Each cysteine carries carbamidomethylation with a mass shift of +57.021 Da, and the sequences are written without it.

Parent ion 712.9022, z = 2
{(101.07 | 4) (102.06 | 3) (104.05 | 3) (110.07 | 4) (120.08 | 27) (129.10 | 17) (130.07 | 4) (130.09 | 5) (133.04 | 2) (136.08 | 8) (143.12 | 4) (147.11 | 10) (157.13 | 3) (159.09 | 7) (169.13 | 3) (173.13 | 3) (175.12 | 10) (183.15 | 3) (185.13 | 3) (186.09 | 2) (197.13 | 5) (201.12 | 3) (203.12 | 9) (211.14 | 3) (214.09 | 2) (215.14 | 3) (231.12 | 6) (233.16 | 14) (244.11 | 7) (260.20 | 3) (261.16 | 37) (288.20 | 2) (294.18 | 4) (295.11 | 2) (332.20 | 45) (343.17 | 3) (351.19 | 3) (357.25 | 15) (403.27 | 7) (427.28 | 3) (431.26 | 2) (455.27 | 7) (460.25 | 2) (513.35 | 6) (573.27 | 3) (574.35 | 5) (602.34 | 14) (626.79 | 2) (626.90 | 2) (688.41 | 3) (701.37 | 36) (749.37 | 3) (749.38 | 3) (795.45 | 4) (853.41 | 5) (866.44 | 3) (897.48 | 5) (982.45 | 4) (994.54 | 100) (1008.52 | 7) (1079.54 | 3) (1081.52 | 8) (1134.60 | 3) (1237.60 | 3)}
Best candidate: FLAVPPVPPTVCK
ID confidence: 99%
Lower-ranked matches: none
Elemental formula: C68H109N15O16S
Theoretical neutral mass: 1423.7897 Da
Error: +0.1 ppm
Explained intensity: 62%
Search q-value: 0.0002
From protein: Eukaryotic translation initiation factor 3 subunit L (Tb10.70.2570, Q38BD7)
Residues: 338-350
Stretches of unproven order: F1-L2, P6-V7, P8-C12
Peak annotations: [(120.08, "immonium F"), (129.10, "y1-H2O"), (130.09, "y1-NH3"), (133.04, "immonium C(cam)"), (147.11, "y1"), (157.13, "internal LA-CO"), (169.13, "internal VP-CO"), (173.13, "internal TV-CO"), (185.13, "internal LA"), (197.13, "internal VP"), (201.12, "internal TV"), (233.16, "a2"), (261.16, "b2"), (294.18, "internal VPP"), (332.20, "b3"), (351.19, "y6^2"), (403.27, "a4"), (431.26, "b4"), (701.37, "y6"), (897.48, "y8"), (994.54, "y9")]

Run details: The sample analysed here came from Trypanosoma brucei. Sample details: material: cells; time: bloodstream form. enzyme=trypsin. Acquisition instrument: Q Exactive. Processing: isotope clusters collapsed and converted to charge 1; other peaks left as measured.